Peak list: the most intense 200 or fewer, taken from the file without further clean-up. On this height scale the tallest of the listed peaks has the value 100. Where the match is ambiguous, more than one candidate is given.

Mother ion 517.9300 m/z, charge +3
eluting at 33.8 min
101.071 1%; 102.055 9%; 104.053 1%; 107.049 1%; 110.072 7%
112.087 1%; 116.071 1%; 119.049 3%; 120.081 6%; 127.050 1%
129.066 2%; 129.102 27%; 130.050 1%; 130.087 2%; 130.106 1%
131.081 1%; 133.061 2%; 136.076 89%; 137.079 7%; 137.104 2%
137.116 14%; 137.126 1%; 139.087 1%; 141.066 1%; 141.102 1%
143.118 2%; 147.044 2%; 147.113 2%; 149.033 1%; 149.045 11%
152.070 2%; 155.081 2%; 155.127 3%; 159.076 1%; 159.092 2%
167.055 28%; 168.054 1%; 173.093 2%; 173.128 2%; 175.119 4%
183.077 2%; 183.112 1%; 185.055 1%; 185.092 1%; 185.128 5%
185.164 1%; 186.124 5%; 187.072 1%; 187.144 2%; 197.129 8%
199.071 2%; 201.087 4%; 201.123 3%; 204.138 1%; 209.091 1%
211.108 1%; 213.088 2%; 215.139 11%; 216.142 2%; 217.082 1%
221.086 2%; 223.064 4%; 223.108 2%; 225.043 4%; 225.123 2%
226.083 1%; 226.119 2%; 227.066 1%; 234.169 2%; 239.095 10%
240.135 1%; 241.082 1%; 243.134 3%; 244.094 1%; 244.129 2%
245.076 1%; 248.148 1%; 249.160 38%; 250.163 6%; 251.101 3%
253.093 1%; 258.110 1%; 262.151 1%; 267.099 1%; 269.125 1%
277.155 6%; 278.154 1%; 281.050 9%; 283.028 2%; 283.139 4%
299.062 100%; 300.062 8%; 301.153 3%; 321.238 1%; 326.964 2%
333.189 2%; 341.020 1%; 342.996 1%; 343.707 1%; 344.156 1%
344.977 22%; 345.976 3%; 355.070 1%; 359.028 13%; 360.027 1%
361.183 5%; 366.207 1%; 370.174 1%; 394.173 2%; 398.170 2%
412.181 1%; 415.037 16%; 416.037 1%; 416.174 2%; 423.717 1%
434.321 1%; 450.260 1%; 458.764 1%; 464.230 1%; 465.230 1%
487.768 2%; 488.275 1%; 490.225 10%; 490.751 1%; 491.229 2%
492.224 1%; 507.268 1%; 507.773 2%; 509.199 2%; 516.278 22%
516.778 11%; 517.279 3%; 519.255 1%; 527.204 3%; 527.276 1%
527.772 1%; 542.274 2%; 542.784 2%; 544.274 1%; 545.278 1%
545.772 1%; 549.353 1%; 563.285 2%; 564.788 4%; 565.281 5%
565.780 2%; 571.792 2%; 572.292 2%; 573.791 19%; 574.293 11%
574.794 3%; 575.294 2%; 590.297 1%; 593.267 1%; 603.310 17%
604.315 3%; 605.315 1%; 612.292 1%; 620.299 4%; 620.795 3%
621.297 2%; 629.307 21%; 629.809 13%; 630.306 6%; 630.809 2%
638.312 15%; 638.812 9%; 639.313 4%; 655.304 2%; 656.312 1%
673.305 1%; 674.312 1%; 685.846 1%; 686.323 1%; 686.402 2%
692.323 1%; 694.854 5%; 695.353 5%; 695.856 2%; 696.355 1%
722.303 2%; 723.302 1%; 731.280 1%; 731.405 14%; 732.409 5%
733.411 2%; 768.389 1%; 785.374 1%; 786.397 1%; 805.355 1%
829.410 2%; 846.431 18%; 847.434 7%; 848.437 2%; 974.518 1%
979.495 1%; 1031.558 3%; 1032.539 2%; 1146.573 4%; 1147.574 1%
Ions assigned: 102.06 immonium E, 112.09 immonium R-17, 136.08 immonium Y, 137.08 immonium Y M+1, 186.12 GK internal, 187.07 y2-18, 215.14 LE-28 internal, 216.14 LE-28 internal M+1, 217.08 EN[+0.9840]-28 internal, 225.12 LE-18 internal, 227.07 EN[+0.9840]-18 internal, 243.13 LE internal, 244.13 KD internal, 245.08 EN[+0.9840] internal, 249.16 a2, 250.16 a2 M+1, 277.16 b2, 301.15 N[+0.9840]GK internal, 344.16 y3-17, 361.18 y3, 366.21 y6^2, 416.17 N[+0.9840]GKD internal, 423.72 y7^2, 487.77 y8^2, 490.23 y4, 491.23 y4 M+1, 507.27 y9-18^2, 516.28 y9^2, 516.78 y9^2 M+1, 517.28 y9^2 M+2, 564.79 y10-18^2, 565.28 y10-17^2, 565.78 y10-17^2 M+1, 573.79 y10^2, 574.29 y10^2 M+1, 574.79 y10^2 M+2, 575.29 y10^2 M+3, 603.31 y5, 604.32 y5 M+1, 605.32 y5 M+2, 629.31 y11-18^2, 629.81 y11-18^2 M+1, 630.31 y11-18^2 M+2, 630.81 y11-18^2 M+3, 638.31 y11^2, 638.81 y11^2 M+1, 639.31 y11^2 M+2, 685.85 y12-18^2, 694.85 y12^2, 695.35 y12^2 M+1, 695.86 y12^2 M+2, 696.36 y12^2 M+3, 731.41 y6, 732.41 y6 M+1, 733.41 y6 M+2, 829.41 y7-17, 846.43 y7, 847.43 y7 M+1, 848.44 y7 M+2, 974.52 y8, 1146.57 y10, 1147.57 y10 M+1
Leading candidate: YLEN[+0.9840]GKDKLERAD
Match confidence: confident
PTMs: deamidation on N4; Theoretical neutral mass: 1550.7577 Da; Error: +6.8 ppm; Matched intensity: 50%; Protein: HLA class I histocompatibility antigen, B alpha chain (HLA-B, P01889); Protein's organism: Homo sapiens; Neutral mass: 1550.768 Da

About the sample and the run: Species of origin: Homo sapiens. Recorded for this sample: material: breast tumour tissue (FFPE) spiked with super-SILAC mix. Precursors were fragmented using HCD.